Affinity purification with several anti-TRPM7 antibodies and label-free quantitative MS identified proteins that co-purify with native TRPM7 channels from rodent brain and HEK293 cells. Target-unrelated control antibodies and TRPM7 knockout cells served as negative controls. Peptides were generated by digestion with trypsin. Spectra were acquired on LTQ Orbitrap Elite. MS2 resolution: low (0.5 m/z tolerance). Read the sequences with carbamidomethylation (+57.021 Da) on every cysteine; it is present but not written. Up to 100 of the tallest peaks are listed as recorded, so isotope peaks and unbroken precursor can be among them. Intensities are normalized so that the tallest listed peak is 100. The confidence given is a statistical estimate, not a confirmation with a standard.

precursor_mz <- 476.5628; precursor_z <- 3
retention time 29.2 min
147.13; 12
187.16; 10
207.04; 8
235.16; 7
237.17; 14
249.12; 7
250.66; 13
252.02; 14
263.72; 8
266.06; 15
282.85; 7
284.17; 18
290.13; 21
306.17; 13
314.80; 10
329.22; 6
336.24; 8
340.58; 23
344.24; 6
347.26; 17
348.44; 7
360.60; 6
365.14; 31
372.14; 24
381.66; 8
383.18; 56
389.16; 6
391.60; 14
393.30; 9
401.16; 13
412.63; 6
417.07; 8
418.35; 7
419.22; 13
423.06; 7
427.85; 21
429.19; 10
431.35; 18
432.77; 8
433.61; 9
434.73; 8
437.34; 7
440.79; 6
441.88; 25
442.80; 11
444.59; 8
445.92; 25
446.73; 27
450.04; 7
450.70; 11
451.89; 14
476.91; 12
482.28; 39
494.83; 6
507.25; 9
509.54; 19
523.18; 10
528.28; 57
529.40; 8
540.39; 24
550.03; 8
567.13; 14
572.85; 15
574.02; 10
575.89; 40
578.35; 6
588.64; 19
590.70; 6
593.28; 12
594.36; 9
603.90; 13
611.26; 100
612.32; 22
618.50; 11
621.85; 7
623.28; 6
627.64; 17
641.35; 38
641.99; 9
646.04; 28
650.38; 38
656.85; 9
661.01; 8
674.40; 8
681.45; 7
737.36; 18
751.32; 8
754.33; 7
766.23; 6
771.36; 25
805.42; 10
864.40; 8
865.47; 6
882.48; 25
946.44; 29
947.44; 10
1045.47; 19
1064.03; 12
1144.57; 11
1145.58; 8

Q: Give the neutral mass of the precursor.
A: Subtract 1.00728 from the m/z and multiply the result by 3: 1426.667 Da.

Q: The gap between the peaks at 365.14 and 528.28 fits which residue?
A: A gap of 163.14 fits tyrosine (Y), residue mass 163.06.

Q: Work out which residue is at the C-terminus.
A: Lysine (K)

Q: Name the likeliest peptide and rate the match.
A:
  HNLYT(fo)CEVVHK - highly likely, 90%

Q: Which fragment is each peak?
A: 611.26 is y5, 528.28 is b4, 383.18 is y3, 482.28 is y4, 641.35 is b10^2, 365.14 is b3, 946.44 is b7, 646.04 is y10^2, 771.36 is y6, 612.32 is y5 13C, 1045.47 is b8, 284.17 is y2, 572.85 is b9^2, 252.02 is b2, 306.17 is y5^2, 147.13 is y1, 1144.57 is b9, 450.70 is y7^2, 947.44 is b7 13C, 523.18 is b8^2 or y8-18^2, 1145.58 is b9 13C, 529.40 is b4 13C, 754.33 is y6-17, 235.16 is b2-17, 329.22 is b5^2

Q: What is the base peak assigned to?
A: You are looking at y5 at m/z 611.26, which corresponds to the last 5 residues (EVVHK), charge 1+.